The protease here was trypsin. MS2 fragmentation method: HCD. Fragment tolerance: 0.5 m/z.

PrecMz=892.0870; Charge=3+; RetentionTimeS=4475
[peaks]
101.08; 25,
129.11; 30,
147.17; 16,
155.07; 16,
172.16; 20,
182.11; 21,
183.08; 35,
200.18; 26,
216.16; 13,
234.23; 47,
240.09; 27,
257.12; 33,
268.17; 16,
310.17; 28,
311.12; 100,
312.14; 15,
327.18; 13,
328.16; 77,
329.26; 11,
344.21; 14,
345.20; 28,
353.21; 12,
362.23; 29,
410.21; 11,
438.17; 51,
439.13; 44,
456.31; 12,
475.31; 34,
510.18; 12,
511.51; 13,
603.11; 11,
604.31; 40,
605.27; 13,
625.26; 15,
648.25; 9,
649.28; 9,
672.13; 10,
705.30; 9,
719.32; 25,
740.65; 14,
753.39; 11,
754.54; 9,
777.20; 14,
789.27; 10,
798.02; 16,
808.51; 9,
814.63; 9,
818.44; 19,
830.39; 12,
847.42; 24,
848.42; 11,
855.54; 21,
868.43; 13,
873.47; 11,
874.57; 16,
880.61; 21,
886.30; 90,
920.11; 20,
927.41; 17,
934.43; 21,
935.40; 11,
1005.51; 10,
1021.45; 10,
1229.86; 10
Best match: QAQQPLGIEDKDDSQSSQDELQSK [very strong, 99%]
Modified residues: none | Molecular formula: C108H176N32O47 | Bond coverage: 15 of 23 | Stretches of unproven order: Q1-A2, P5-I8, K11-Q15
Peak annotations:
ion	m/z
y1	147.17
y2	234.23
y3	362.23
y4	475.31
y5	604.31
y6	719.32
y7	847.42
y8	934.43
y9	1021.45
y14^2+	798.02
y15^2+	855.54
y16^2+	920.11
y20^3+	740.65
b2	200.18
b3	328.16
b4	456.31
y1-H2O	129.11
y2-H2O	216.16
y3-H2O	344.21
y3-NH3	345.20
y7-NH3	830.39
b2-H2O	182.11
b2-NH3	183.08
b3-H2O	310.17
b3-NH3	311.12
b4-H2O	438.17
b6-H2O	648.25
b7-H2O	705.30
a1	101.08
a2	172.16
a8	808.51
b8-H2O or b15-H2O^2+	818.44
precursor-H2O^3+	886.30
y5 13C	605.27
y7 13C	848.42
y8 13C	935.40